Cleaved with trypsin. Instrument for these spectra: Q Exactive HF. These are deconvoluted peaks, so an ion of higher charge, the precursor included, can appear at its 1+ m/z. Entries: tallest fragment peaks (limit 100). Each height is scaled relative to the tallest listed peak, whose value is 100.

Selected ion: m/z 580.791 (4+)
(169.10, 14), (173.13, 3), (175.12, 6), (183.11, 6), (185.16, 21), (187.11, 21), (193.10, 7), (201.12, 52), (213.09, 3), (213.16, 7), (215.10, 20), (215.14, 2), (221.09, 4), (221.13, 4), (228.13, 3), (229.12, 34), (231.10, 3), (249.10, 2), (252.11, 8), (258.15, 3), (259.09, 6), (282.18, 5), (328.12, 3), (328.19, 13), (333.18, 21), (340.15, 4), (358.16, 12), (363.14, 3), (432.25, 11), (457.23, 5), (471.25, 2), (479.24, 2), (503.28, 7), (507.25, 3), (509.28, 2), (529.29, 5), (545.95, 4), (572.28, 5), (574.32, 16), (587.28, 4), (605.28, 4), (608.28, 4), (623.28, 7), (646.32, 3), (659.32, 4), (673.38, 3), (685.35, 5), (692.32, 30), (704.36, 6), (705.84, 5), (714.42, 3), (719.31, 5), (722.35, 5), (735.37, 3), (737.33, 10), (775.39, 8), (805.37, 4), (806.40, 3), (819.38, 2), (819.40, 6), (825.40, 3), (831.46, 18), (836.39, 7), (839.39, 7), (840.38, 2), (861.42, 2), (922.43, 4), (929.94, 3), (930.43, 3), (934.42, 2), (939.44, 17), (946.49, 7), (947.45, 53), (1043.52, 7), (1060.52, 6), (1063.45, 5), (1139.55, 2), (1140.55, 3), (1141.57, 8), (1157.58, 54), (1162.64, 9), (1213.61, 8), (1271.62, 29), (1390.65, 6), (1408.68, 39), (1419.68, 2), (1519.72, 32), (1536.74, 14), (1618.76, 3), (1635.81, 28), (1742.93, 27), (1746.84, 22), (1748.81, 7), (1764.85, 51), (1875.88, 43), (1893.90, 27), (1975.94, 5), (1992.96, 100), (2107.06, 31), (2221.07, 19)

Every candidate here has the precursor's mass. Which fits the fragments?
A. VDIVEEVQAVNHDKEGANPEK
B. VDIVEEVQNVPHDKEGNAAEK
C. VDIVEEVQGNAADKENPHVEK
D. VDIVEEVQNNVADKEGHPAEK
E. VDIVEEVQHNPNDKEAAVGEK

VDIVEEVQHNPNDKEAAVGEK, labeled E. Matched fragment ions of the b and y series: 12 for A, 11 for B, 11 for C, 12 for D and 21 for E.

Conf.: very strong
Fragment assignments: 185.16 (int IV-CO), 187.11 (a2), 201.12 (int DI-CO), 213.16 (int IV), 215.10 (b2), 228.13 (int VQ), 229.12 (int DI), 231.10 (int EE-CO), 252.11 (int HN), 258.15 (y2-H2O), 259.09 (int EE), 328.19 (b3), 333.18 (y3), 340.15 (int VEE-H2O), 358.16 (int VEE), 432.25 (y4), 457.23 (int DIVE), 471.25 (int IVEE), 479.24 (int VQHN), 503.28 (y5), 574.32 (y6), 685.35 (b6), 831.46 (y8), 946.49 (y9), 947.45 (y17^2+), 1060.52 (y10), 1140.55 (y11-NH3), 1157.58 (y11), 1271.62 (y12), 1408.68 (y13), 1519.72 (y14-NH3), 1536.74 (y14), 1635.81 (y15), 1746.84 (b15), 1764.85 (y16), 1875.88 (y17-H2O), 1893.90 (y17), 1975.94 (y18-NH3), 1992.96 (y18), 2221.07 (y20)